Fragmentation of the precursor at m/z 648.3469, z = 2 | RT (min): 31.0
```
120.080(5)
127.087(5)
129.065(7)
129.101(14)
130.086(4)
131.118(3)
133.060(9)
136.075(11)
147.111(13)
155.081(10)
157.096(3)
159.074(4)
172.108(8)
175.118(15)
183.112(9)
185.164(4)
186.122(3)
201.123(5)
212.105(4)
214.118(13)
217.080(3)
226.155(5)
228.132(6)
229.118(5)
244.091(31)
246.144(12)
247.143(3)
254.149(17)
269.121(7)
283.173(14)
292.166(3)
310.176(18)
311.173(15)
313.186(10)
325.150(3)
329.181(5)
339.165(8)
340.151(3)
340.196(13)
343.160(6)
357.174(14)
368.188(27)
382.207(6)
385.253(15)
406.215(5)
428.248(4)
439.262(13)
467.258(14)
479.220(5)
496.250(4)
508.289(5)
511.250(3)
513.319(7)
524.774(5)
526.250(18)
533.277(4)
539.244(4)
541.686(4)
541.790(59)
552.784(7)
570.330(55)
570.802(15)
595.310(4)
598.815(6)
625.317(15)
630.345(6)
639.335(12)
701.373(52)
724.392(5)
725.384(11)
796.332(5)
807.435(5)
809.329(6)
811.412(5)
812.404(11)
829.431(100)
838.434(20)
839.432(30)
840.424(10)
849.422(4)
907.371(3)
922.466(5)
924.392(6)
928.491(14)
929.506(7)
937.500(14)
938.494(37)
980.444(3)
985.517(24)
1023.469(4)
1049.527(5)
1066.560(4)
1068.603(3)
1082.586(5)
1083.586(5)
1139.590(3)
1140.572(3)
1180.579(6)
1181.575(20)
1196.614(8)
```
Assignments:
175.118	y1 +R
385.253	y3 +PI
513.319	y5 +GA
570.330	y6 +G
701.373	y7 +M
829.431	y8 +Q
928.491	y9 +V
985.517	y10 +G
1082.586	y11 +P
541.790	y11 2+
1139.590	y12 +G
1196.614	y13 +G
598.815	y13 2+
157.096	b2 +VG
214.118	b3 +G
311.173	b4 +P
368.188	b5 +G
467.258	b6 +V
595.310	b7 +Q
439.262	y4-NH3
812.404	y8-NH3
533.277	y11-NH3 2+
129.101	a2
186.122	a3
283.173	a4
340.196	a5
639.335	parent-H2O 2+
127.087	internal-GP-CO
129.065	internal-GA
155.081	internal-GP
228.132	internal-VQ
254.149	internal-PGV
269.121	internal-GGPG
382.207	internal-PGVQ
1083.586	y11 iso1
Top candidate: VGGPGVQMGGAPIR (99%)
Bond coverage: 11 of 13
Protein: Polyadenylate-binding protein (pab-2, Q19579)
Location: 538-551
Observed mass: 1294.679 Da
Residues the ladder does not order: G10-A11, P12-I13

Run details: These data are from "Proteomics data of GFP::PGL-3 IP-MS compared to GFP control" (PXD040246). Biological source: Caenorhabditis elegans. Experimental condition: material: embryos; treatment: heat stress (26 °C); extract: GFP-Trap immunoprecipitation. The sample was digested using trypsin. Instrument: Orbitrap Exploris 480 (fragmentation by HCD).